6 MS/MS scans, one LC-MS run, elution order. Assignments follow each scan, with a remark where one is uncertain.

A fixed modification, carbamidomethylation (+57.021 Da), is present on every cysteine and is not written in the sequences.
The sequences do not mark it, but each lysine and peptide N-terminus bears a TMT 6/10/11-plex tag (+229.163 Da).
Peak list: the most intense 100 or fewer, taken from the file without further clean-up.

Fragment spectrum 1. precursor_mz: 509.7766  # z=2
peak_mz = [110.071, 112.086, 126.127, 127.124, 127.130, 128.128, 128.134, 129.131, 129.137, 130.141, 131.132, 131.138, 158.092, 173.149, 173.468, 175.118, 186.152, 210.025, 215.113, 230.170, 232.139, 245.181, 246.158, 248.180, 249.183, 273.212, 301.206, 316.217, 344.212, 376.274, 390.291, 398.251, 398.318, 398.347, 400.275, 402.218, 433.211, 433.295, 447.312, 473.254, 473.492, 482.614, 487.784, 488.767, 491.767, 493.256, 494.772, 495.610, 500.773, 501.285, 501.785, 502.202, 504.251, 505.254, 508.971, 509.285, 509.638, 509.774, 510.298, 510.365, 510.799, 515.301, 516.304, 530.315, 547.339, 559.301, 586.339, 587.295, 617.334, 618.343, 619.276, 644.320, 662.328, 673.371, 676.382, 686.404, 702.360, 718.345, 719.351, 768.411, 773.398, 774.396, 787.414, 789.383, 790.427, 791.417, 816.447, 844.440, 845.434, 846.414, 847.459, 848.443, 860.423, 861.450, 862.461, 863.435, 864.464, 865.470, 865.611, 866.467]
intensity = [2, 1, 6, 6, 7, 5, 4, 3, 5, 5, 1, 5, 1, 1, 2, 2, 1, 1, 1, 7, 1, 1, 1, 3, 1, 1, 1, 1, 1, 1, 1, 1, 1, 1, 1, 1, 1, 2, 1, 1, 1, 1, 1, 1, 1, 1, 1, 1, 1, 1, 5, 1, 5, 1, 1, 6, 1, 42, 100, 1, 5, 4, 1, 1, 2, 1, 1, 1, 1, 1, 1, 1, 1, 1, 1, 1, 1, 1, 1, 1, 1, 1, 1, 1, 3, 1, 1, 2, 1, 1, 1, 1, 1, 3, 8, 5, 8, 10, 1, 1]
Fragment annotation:
ion	m/z
y1	175.118
y2	232.139
y4	433.211
y5	504.251
y6	619.276
y7	718.345
b1	301.206
b2	400.275
b3	515.301
b4	586.339
b5	673.371
b6	787.414
b7	844.440
y1-NH3	158.092
y2-NH3	215.113
a1	273.212
precursor-H2O++	500.773
precursor++	509.774
immonium R-NH3	112.086
tag ion	230.170
reporter	126.127
reporter	127.124
reporter	127.130
reporter	128.128
reporter	128.134
reporter	129.131
reporter	129.137
reporter	130.141
reporter	131.132
reporter	131.138
y5 iso1	505.254
b3 iso1	516.304
y7 iso1	719.351
Rank 1: AVDASNGR (prob. 85%); or something unlisted (prob. 15%)

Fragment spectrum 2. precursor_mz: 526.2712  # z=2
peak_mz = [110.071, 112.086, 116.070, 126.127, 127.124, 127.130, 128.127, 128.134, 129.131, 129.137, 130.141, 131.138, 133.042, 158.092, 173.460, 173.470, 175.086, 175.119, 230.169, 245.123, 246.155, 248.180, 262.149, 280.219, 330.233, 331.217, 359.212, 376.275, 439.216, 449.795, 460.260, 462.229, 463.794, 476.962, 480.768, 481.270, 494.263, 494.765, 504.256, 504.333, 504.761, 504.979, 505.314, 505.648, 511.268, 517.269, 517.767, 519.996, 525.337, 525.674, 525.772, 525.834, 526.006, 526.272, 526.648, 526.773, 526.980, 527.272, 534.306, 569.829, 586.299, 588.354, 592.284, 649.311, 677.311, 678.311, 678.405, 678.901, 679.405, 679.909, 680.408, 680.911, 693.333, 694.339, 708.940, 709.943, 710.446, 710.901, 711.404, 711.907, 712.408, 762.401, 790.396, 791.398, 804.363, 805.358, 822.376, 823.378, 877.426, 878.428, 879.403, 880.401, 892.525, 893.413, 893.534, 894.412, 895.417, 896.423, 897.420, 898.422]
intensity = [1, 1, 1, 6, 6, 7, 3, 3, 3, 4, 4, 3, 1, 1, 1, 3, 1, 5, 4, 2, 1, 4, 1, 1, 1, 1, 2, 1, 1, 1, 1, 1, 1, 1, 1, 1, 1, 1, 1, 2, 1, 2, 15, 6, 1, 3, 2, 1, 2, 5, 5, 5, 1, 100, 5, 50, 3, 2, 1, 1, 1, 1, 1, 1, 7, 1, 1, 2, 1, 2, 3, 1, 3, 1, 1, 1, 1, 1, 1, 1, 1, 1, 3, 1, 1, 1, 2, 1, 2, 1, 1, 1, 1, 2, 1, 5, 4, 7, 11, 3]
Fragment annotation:
ion	m/z
y1	175.119
y2	262.149
y5	592.284
y6	693.333
b1	359.212
b2	460.260
b4	677.311
b5	790.396
b6	877.426
y1-NH3	158.092
y2-NH3	245.123
a1	331.217
a4	649.311
a5	762.401
precursor-H2O++	517.269
precursor++	526.272
immonium R-NH3	112.086
immonium C(cam)	133.042
tag ion	230.169
reporter	126.127
reporter	127.124
reporter	127.130
reporter	128.127
reporter	128.134
reporter	129.131
reporter	129.137
reporter	130.141
reporter	131.138
precursor-H2O++ iso1	517.767
precursor++ iso1	526.773
precursor++ iso2	527.272
b4 iso1	678.311
y6 iso1	694.339
b5 iso1	791.398
b6 iso1	878.428
Rank 1: ETGCISR (prob. 55%); or something unlisted (prob. 45%)

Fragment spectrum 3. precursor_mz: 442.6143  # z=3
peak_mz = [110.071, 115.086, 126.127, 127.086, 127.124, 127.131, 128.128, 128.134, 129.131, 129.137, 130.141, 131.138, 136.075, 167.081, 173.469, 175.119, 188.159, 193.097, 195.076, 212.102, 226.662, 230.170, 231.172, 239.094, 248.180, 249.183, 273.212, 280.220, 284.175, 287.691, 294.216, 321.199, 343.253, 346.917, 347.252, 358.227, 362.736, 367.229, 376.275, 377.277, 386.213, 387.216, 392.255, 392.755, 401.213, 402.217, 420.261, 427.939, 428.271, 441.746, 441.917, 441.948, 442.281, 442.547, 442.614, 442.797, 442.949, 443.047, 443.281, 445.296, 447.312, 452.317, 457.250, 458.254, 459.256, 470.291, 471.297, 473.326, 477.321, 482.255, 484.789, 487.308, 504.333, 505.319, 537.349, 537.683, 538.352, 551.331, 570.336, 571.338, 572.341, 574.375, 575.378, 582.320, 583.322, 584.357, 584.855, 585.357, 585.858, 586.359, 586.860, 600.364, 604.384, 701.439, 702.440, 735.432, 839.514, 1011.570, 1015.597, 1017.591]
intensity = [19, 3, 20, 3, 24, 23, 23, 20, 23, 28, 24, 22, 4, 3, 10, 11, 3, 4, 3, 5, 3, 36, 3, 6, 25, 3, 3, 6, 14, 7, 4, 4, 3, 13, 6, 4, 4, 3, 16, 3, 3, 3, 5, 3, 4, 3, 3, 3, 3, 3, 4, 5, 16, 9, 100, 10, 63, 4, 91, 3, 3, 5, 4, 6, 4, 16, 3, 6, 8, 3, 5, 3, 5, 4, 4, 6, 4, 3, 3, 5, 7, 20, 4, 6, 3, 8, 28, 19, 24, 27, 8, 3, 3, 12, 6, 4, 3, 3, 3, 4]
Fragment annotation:
ion	m/z
y1	376.275
y2	477.321
y3	574.375
y3++	287.691
y6	839.514
y6++	420.261
b2-NH3	470.291
b3-NH3++	284.175
b5-NH3	735.432
precursor+++	442.614
tag ion	230.170
reporter	126.127
reporter	127.124
reporter	127.131
reporter	128.128
reporter	128.134
reporter	129.131
reporter	129.137
reporter	130.141
reporter	131.138
tag ion iso1	231.172
y1 iso1	377.277
precursor+++ iso1	442.949
precursor+++ iso2	443.281
b2-NH3 iso1	471.297
y3 iso1	575.378
Rank 1: TRPPAPTK (prob. 85%); or something unlisted (prob. 15%)

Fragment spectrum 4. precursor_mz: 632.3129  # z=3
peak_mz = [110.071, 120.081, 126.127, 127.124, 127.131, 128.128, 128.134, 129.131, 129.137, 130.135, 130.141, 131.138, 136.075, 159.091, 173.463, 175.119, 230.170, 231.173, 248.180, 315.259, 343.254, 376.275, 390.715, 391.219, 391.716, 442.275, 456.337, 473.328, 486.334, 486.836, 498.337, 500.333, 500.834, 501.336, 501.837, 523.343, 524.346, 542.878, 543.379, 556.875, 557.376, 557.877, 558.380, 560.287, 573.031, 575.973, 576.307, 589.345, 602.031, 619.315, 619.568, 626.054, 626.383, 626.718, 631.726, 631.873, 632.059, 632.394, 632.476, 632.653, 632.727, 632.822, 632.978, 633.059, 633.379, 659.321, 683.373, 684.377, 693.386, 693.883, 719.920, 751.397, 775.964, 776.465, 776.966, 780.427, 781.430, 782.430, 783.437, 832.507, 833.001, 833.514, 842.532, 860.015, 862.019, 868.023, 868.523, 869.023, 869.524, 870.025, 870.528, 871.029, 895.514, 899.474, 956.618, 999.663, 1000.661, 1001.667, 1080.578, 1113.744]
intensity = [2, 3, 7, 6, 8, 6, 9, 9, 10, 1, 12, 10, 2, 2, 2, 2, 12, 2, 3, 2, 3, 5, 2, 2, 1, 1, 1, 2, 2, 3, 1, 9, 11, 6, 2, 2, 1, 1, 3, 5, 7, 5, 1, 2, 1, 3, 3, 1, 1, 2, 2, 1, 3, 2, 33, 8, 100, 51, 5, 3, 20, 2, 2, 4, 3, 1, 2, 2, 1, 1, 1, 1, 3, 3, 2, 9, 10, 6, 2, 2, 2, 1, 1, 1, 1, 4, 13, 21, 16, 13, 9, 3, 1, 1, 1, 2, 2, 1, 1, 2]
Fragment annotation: no assignments
Rank 1: unassigned

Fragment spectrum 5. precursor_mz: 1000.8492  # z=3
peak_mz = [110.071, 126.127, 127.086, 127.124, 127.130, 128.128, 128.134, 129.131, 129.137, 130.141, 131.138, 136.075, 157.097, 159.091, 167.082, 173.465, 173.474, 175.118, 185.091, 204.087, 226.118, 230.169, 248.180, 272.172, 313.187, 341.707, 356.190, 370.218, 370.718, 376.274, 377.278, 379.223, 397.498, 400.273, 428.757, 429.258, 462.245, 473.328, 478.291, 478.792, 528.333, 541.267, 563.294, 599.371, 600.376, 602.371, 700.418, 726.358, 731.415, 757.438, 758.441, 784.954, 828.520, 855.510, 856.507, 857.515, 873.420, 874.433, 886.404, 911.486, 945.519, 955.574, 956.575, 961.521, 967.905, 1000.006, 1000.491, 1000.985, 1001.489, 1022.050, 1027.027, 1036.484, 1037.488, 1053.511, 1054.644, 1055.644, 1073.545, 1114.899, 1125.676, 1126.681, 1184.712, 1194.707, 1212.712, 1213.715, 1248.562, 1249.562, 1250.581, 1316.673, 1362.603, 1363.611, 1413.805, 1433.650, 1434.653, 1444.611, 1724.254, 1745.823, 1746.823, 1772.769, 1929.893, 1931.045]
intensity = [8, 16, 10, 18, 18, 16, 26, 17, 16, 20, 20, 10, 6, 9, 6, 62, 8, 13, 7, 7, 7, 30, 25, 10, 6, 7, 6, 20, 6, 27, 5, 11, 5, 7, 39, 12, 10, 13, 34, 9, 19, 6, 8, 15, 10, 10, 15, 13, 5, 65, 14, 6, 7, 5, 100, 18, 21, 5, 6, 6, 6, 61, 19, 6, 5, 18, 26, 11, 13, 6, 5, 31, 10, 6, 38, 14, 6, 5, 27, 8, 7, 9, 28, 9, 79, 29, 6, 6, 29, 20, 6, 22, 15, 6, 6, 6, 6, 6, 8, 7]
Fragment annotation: no assignments
Rank 1: no confident match

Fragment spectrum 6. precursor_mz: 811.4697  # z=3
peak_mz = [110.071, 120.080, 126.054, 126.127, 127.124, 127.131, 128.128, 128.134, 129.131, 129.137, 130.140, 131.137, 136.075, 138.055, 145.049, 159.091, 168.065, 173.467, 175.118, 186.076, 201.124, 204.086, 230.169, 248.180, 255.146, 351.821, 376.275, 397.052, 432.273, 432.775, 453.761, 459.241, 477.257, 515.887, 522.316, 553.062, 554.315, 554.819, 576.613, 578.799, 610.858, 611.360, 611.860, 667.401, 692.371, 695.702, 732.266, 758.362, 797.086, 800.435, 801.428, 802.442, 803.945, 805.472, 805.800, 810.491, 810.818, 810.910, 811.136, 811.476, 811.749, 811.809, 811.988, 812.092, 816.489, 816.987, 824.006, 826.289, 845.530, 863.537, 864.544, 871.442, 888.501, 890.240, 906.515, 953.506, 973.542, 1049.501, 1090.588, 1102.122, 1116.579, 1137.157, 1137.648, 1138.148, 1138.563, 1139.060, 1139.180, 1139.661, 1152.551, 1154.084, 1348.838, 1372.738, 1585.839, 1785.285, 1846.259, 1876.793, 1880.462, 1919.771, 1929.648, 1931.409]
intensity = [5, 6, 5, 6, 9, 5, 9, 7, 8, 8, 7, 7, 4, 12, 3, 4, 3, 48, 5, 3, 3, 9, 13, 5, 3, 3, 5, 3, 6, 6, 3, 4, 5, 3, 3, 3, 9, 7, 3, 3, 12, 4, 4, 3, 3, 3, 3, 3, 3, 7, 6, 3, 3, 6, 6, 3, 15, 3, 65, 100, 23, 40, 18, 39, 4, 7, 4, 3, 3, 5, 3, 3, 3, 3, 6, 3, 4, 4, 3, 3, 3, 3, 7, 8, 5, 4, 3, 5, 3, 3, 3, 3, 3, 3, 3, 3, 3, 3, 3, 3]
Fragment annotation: no assignments
Rank 1: not identified

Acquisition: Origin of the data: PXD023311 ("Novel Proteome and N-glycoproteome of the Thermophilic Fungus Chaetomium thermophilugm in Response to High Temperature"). The sample comes from Thermochaetoides thermophila. Sample details: strain: CGMCC 3.17990; material: mycelium; medium: CCM medium; time: 3 days growth; temperature: 30, 50 and 55 °C mixed in one TMT set; fraction: 8. Protease: trypsin. Recorded with HCD fragmentation (instrument: Q Exactive Plus).